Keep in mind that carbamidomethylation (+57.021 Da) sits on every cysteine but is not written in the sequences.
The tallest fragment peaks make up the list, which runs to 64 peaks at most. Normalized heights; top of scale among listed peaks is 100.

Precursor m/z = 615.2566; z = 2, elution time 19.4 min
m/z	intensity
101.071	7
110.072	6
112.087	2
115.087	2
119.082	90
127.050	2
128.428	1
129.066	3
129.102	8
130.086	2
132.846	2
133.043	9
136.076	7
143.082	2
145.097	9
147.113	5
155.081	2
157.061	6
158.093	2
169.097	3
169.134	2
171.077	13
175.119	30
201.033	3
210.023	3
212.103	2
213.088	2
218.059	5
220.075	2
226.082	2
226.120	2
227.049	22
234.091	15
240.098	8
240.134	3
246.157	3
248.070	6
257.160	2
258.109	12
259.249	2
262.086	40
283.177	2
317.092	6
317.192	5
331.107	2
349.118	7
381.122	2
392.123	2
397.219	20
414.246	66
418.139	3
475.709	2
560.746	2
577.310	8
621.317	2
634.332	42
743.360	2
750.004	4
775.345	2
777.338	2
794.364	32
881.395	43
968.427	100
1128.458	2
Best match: TCSSCGYPAAR (99%)
Formula: C48H76N16O18S2
Share of listed intensity explained: 67%
Measured neutral mass: 1228.499 Da
Residues whose order the peaks leave open: none
Assignments:
imm R-NH3 112.087
int AA-CO 115.087
imm C(cam) 133.043
imm Y 136.076
int AA 143.082
y1-NH3 158.093
int PA 169.097
y1 175.119
int CG 218.059
int CS-CO 220.075
a2 234.091
int PAA 240.134
y2 246.157
int CS 248.070
b2 262.086
y3 317.192
b3-H2O 331.107
b3 349.118
int CGY 381.122
int SSCG 392.123
y4-NH3 397.219
y4 414.246
b4-H2O 418.139
y9-H2O^2+ 475.709
y5 577.310
y6 634.332
y7-NH3 777.338
y7 794.364
y8 881.395
y9 968.427
y10 1128.458

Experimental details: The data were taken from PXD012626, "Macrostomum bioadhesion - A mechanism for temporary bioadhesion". This one is from Macrostomum lignano. The sample: strain: DV1; material: tail tissue; extract: deglycosylated. The enzyme used for digestion was trypsin. Instrument: Q Exactive (fragmentation by HCD).